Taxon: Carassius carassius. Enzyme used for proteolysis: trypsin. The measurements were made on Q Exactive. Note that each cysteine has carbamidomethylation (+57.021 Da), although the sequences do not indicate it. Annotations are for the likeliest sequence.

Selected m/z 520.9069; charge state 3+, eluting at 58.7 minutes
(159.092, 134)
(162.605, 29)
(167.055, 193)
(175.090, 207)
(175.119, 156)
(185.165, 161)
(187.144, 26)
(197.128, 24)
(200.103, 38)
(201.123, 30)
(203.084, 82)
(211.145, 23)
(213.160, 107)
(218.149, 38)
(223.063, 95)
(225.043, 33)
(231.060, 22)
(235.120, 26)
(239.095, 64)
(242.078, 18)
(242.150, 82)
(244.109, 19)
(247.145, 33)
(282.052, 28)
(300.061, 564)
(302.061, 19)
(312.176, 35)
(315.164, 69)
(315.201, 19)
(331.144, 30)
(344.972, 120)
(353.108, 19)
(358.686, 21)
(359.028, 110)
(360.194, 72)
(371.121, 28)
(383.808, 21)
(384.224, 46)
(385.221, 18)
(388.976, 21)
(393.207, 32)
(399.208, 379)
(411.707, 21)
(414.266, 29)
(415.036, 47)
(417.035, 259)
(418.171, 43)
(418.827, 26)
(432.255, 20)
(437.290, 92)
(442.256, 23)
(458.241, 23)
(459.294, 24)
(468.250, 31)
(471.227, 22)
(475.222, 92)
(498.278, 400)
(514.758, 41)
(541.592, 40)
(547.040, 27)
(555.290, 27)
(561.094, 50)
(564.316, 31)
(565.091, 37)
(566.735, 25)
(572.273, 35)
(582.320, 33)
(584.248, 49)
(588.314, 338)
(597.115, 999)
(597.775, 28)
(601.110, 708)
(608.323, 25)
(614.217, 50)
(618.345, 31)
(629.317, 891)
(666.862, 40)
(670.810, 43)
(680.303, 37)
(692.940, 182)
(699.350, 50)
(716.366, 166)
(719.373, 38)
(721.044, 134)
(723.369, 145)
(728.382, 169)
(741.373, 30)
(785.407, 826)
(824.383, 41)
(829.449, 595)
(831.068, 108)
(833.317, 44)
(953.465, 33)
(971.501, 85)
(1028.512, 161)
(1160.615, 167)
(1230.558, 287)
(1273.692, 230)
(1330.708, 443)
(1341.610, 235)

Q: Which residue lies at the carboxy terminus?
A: Arginine (R).

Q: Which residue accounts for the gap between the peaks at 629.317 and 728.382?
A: It works out to 99.065, which fits valine (V) (residue mass 99.068).

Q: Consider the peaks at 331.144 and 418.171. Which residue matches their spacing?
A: The match is serine (S): gap 87.027, residue mass 87.032.

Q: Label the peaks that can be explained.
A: imm(W) = 159.092, a2+ = 175.090, y1+ = 175.119, b2+ = 203.084, y2+ = 312.176, y5++ = 315.164, b3+ = 331.144, y7++ = 393.207, y3+ = 399.208, b4+ = 418.171, y4+ = 498.278, y9++ = 514.758, y10++ = 572.273, y5+ = 629.317, y12-H2O++ = 670.810, y6+ = 728.382, y7+ = 785.407, b8+ = 833.317, y8-H2O+ = 953.465, y8+ = 971.501, y9+ = 1028.512, y11+ = 1230.558, y12-NH3+ = 1341.610

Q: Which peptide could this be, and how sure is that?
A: MAQSN[Deamidated]GWGVMVSHR - 0.99

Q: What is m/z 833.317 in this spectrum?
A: m/z 833.317 is b8+: the first 8 residues (MAQSNGWG), charge 1+.

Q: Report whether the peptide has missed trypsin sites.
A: No, none.

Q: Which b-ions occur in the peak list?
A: b2, b3, b4 and b8.